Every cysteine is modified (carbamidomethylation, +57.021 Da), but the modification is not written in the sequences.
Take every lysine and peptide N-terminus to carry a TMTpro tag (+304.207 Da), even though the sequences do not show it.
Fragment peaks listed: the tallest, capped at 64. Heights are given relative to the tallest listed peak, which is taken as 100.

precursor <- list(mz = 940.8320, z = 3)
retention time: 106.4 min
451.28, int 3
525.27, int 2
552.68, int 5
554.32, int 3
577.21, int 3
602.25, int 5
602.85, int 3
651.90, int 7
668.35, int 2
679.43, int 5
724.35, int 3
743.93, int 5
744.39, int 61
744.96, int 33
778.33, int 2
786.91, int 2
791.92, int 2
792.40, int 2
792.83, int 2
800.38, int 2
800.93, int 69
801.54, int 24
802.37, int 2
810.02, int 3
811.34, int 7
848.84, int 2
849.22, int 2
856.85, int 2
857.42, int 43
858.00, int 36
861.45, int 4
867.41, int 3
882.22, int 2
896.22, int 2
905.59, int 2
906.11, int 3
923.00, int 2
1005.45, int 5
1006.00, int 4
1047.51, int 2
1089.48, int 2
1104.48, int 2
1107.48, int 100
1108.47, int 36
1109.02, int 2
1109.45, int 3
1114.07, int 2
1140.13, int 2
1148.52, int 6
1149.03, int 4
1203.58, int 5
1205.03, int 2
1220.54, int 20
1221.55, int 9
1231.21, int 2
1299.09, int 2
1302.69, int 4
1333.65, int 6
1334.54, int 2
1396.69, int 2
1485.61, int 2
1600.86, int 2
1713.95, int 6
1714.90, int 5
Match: GSVLAEWGVVNALLPQASFDTDAR
Estimated confidence: 0.99
Mods: only the fixed ones
Precursor error: -1.3 ppm
Ions assigned: y5 (577.21) | y6 (724.35) | y7 (811.34) | y8 (882.22) | y10 (1107.48) | y10++ (554.32) | y11 (1220.54) | y12 (1333.65) | b6 (861.45) | b7 (1047.51) | b10 (1302.69) | b12++ (744.39) | b13 (1600.86) | b13++ (800.93) | b14 (1713.95) | b14++ (857.42) | b15++ (906.11) | b17++ (1005.45) | y10-H2O (1089.48) | y10 isotope (1108.47) | y11 isotope (1221.55) | y12 isotope (1334.54) | b14 isotope (1714.90)

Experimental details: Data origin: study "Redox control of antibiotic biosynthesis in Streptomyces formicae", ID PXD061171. The biological material was derived from Streptomyces formicae. Conditions of this sample: material: whole-cell biomass; medium: SFM agar; time: 5 days growth. Digestion protease: trypsin. The spectra come from Orbitrap Eclipse, and fragmentation was by CID. Low-resolution MS/MS; allow 0.5 m/z on fragment masses.